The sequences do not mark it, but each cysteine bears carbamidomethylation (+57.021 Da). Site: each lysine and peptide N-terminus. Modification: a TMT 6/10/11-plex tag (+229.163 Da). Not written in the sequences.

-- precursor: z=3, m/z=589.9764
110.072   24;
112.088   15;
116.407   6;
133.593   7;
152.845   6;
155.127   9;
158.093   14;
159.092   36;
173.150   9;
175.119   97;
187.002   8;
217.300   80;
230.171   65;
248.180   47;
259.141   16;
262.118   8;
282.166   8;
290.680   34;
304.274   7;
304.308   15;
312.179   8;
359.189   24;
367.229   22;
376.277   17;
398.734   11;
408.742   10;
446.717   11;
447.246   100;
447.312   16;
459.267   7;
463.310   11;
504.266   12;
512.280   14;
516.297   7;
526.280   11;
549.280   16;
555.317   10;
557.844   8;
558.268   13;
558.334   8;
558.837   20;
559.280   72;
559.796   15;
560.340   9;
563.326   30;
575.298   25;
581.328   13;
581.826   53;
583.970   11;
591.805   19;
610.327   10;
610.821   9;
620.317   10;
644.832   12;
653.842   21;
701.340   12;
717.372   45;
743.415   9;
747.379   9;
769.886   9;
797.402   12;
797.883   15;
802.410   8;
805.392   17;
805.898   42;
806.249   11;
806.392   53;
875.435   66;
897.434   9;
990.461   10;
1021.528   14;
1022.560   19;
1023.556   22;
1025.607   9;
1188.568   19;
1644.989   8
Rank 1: HGRPTDGTPASWTR
Certainty: 0.99
Mods: only the fixed ones | Molecular formula: C73[13C]4H119N24[15N]O23 | Calculated monoisotopic mass: 1766.9015 Da | Precursor error: +3.3 ppm | Cleavages seen: 9 of 13 | From protein: H/ACA ribonucleoprotein complex subunit DKC1 (Dkc1, P40615) | Protein positions: 402-415 | Residues whose order the peaks leave open: G2-R3, P4-T5, G7-T8, W12-T13
Peak identities:
| m/z | ion |
|---|---|
| 110.072 | immonium H |
| 112.088 | immonium R-NH3 |
| 158.093 | y1-NH3+ |
| 159.092 | immonium W |
| 175.119 | y1+ |
| 230.171 | intact tag |
| 259.141 | y2-NH3+ |
| 282.166 | b3-NH3++ |
| 290.680 | b3++ |
| 359.189 | y6++ |
| 367.229 | b1+ |
| 447.246 | b6++ |
| 526.280 | b8++ |
| 549.280 | y4+ |
| 563.326 | b3-NH3+ |
| 583.970 | parent-H2O+++ |
| 610.327 | b10++ |
| 620.317 | y5+ |
| 644.832 | b11-H2O++ |
| 653.842 | b11++ |
| 701.340 | y13++ |
| 717.372 | y6+ |
| 797.402 | b13++ |
| 875.435 | y8+ |
| 990.461 | y9+ |
| 1188.568 | y11+ |

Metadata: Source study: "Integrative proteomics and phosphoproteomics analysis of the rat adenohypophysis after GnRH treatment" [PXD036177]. The material is from Rattus norvegicus. Experimental condition: material: adenohypophysis; multiplexed conditions: negative control and GnRH (gonadorelin) treated. Proteins were proteolysed with trypsin. Acquisition: HCD on Q Exactive HF.